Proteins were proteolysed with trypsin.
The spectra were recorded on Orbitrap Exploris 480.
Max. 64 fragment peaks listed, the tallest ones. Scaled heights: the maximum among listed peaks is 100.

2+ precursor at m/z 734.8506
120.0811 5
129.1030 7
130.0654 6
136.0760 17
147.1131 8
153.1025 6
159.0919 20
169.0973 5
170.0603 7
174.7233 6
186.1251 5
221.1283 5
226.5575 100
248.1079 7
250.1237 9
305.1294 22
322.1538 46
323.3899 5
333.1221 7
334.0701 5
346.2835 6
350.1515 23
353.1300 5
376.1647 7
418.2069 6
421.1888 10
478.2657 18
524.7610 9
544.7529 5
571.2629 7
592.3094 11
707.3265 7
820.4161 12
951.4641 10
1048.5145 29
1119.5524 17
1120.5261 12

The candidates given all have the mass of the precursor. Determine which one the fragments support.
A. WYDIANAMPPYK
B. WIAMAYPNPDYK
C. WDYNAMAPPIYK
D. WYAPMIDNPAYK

WYAPMIDNPAYK, candidate D.

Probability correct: 0.99
Peak labels: y1 at 147.11, y4 at 478.27, y5 at 592.31, y7 at 820.42, y8 at 951.46, y9 at 1048.51, y9++ at 524.76, y10 at 1119.55, b2 at 350.15, b3 at 421.19, y1-H2O at 129.10, a2 at 322.15, int(AP) at 169.10, imm. Y at 136.08, imm. W at 159.09